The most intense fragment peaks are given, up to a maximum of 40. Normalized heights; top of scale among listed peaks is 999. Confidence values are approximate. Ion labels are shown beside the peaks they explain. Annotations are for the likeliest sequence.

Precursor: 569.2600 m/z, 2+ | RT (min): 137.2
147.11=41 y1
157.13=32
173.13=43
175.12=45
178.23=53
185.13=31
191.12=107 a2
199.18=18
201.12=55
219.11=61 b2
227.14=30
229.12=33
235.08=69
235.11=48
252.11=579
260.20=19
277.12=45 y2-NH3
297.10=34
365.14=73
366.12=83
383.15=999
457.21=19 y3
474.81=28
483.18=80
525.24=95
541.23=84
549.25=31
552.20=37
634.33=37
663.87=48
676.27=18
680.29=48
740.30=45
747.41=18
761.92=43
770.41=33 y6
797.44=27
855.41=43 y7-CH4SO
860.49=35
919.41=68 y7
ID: AFC[Methylthio]SILYM[Oxidation]K - 0.55; another sequence or form - 0.45

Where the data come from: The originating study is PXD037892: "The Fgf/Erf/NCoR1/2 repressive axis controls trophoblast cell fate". Taxon: Mus musculus. Conditions of this sample: strain: TSGFP trophoblast stem cell line; material: trophoblast stem cells; genotype: Tbl1x-3xFlag overexpression; treatment: PD0325901; dose: 3 µM; extract: anti-FLAG co-immunoprecipitation of nuclear extract, on-bead digest; method: Orbitrap Fusion Lumos. The proteins were cleaved with trypsin. Fragmented using HCD.